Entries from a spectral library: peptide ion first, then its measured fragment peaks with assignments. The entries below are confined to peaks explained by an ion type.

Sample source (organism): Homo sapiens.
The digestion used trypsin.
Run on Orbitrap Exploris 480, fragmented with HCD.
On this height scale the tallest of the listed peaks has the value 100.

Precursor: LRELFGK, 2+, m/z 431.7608
120.081	60	imm F
129.102	100	y1-H2O+
129.114	6	imm R
130.086	55	y1-NH3+
147.113	55	y1+
186.124	17	y2-H2O+
187.109	12	y2-NH3+
204.134	45	y2+
253.166	14	b2-NH3+
270.192	8	b2+
351.204	12	y3+
382.206	14	b3-NH3+
399.238	16	b3+
422.751	6	parent-H2O++
484.325	18	a4+
512.320	34	b4+
593.322	9	y5+
631.395	40	a5+
659.382	30	b5+
688.414	17	a6+
716.406	42	b6+
Conf.: 98%

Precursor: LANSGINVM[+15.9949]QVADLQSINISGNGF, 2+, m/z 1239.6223
120.081	37	imm F
172.072	27	internal GN
200.139	57	internal IN-CO
201.123	27	internal SI
223.108	26	y2+
228.134	96	internal IN
242.150	23	internal LQ
259.104	27	internal NSG
315.166	80	internal SIN
316.123	57	internal SGNG
337.151	28	y3+
372.186	26	internal NSGI
375.170	32	internal VM[+15.9949]Q
376.161	37	y4-H2O+
377.148	26	y4-NH3+
425.215	27	b5-H2O+
426.199	41	b5-NH3+
428.250	27	internal SINI
443.224	40	b5+
463.191	69	y5-H2O+
464.177	100	y5-NH3+
481.202	100	y5+
539.283	75	b6-NH3+
556.307	45	b6+
653.334	29	b7-NH3+
670.356	26	b7+
691.314	37	y7-NH3+
708.333	43	y7+
752.390	46	b8-NH3+
769.427	57	b8+
899.432	27	b9-NH3+
916.453	33	b9+
1027.500	24	b10-NH3+
1044.511	31	b10+
1125.569	24	b11-H2O+
1126.557	30	b11-NH3+
1143.586	45	b11+
1197.595	26	b12-NH3+
1214.623	26	b12+
1230.618	24	parent-H2O++
1329.659	41	b13+
1442.727	33	b14+
Conf.: 99%

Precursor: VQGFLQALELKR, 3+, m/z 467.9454
120.081	100	imm F
175.119	16	y1+
211.108	3	b2-NH3+
228.135	6	b2+
318.183	4	internal GFL
420.754	5	y7-NH3++
429.267	3	y7++
545.338	6	y4+
658.420	7	y5+
729.460	14	y6+
840.498	4	y7-NH3+
857.525	8	y7+
970.609	4	y8+
Conf.: 98%